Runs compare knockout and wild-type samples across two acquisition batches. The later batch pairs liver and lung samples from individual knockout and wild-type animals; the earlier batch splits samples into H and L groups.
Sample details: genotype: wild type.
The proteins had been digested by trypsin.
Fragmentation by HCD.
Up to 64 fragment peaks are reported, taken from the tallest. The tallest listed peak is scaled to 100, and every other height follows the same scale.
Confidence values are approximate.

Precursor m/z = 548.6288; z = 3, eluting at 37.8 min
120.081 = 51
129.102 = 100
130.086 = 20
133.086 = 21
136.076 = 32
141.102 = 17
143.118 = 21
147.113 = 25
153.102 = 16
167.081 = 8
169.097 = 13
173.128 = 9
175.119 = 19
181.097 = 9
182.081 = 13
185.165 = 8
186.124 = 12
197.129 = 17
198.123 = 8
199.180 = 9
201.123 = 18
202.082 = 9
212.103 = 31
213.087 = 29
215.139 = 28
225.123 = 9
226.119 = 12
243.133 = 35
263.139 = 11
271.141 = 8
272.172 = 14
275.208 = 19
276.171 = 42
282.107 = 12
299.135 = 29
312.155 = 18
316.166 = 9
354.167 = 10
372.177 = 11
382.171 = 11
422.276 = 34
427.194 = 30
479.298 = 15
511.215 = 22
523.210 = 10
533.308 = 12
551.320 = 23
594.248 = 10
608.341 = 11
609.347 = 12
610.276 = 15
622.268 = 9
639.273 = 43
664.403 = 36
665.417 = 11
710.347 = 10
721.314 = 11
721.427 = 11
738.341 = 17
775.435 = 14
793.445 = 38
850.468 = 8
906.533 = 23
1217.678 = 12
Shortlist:
- [+57.0215]-APNSPDVLEIEFKK - favoured, 70%
Fragment assignments:
  147.113 y1
  275.208 y2
  422.276 y3
  551.320 y4
  664.403 y5
  793.445 y6
  906.533 y7
  1217.678 y10
  609.347 y10(2+)
  226.119 b2
  427.194 b4
  639.273 b6
  738.341 b7
  129.102 y1-H2O
  130.086 y1-NH3
  533.308 y4-H2O
  775.435 y6-H2O
  721.314 b7-NH3
  198.123 a2
  710.347 a7
  299.135 int. PNS
  312.155 int. PDV
  354.167 int. EIE-H2O
  372.177 int. EIE
  511.215 int. PNSPD
  120.081 Imm-F